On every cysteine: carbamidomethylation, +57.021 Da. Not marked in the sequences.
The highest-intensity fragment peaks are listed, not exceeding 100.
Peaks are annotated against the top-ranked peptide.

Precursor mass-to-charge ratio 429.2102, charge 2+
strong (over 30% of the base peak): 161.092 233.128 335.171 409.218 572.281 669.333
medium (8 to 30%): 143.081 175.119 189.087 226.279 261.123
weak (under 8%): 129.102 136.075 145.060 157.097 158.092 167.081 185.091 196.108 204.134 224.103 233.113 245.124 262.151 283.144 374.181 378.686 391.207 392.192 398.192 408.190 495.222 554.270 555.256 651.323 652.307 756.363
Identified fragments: y1 175.119, y2 262.151, y3 409.218, y4 572.281, y5 669.333, y5++ 335.171, y6 756.363, y6++ 378.686, b2 189.087, y1-NH3 158.092, y2-NH3 245.124, y3-H2O 391.207, y3-NH3 392.192, y4-H2O 554.270, y4-NH3 555.256, y5-H2O 651.323, y5-NH3 652.307, a2 161.092, SP-CO internal 157.097, SP-H2O internal 167.081, SP internal 185.091, PY-CO internal 233.128, PY internal 261.123, PYF internal 408.190, SPYF internal 495.222, Imm-Y 136.075
Top candidate: TSPYFSR
Estimated probability: 0.99
Modifications: none | Chemical formula: C39H56N10O12 | Monoisotopic mass: 856.4079 Da | Mass error: -2.4 ppm | Bond coverage: 6 of 6 | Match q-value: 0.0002 | Species: Chlamydomonas reinhardtii | Precursor neutral mass: 856.406 Da | Residues the ladder does not order: none

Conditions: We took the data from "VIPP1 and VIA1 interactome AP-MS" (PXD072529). Organisms in this study: Synechocystis sp. PCC 6803 and Chlamydomonas reinhardtii. Sample details: extract: co-immunoprecipitation eluate, in-gel trypsin digest. The proteins were cleaved with trypsin. MS/MS fragmentation: HCD.